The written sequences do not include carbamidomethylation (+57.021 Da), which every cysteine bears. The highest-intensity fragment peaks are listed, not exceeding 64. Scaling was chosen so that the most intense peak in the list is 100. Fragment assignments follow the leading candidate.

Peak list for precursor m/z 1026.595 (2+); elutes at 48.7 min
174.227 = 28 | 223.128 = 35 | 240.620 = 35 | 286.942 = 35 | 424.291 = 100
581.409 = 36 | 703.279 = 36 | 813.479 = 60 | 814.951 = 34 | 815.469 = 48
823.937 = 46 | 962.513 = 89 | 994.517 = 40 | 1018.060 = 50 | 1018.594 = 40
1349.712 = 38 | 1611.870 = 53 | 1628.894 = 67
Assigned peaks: y14+ 1628.89, y14++ 814.95, b4+ 424.29, y14-NH3+ 1611.87
Putative IDs:
1) KPVVPGHVLVCPLRPVER 60%
Neutral mass: 2051.175 Da

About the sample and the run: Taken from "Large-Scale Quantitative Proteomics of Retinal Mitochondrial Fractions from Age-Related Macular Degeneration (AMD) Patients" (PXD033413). The sample derives from Homo sapiens. Conditions of this sample: material: retinal pigment epithelium, organelle-enriched fraction; clinical group: early AMD (Minnesota Grading System stage 2). The proteins had been digested by trypsin. What were the spectra measured on? Orbitrap Fusion Lumos.